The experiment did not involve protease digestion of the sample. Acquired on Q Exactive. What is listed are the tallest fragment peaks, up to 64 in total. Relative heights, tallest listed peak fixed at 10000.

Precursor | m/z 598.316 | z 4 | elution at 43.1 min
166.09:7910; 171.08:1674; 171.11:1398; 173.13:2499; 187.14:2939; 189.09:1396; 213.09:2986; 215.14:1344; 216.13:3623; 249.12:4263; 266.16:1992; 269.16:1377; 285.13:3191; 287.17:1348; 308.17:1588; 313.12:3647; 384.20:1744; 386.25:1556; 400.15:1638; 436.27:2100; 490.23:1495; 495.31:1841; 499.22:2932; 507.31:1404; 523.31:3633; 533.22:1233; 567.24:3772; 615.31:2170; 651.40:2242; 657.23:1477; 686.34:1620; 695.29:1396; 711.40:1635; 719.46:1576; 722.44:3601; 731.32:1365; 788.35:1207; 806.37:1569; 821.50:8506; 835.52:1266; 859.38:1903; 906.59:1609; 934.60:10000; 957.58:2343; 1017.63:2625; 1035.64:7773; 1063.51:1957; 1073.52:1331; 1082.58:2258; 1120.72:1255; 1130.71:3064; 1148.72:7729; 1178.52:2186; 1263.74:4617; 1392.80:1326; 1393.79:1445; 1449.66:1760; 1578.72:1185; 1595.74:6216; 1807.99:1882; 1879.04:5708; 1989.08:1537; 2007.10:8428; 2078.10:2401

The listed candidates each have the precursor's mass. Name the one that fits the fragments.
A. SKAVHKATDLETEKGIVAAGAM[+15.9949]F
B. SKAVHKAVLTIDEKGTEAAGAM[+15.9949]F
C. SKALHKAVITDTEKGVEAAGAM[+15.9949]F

SKAVHKAVLTIDEKGTEAAGAM[+15.9949]F, choice B.

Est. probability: 0.99
Assignments:
166.09  y1
313.12  y2
216.13  b2
287.17  b3
386.25  b4
523.31  b5
651.40  b6
722.44  b7
821.50  b8
934.60  b9
1035.64  b10
1148.72  b11
1263.74  b12
1392.80  b13
1807.99  b17
1879.04  b18
2007.10  b20
2078.10  b21
249.12  y2-CH4SO
806.37  y9-CH4SO
1063.51  y11-CH4SO
269.16  b3-H2O
1017.63  b10-H2O
1130.71  b11-H2O
1989.08  b20-H2O
495.31  a5
906.59  a9
1120.72  a11
171.11  internal AV
187.14  internal LT-CO
215.14  internal LT
266.16  internal HK
308.17  internal AVH
436.27  internal KAVH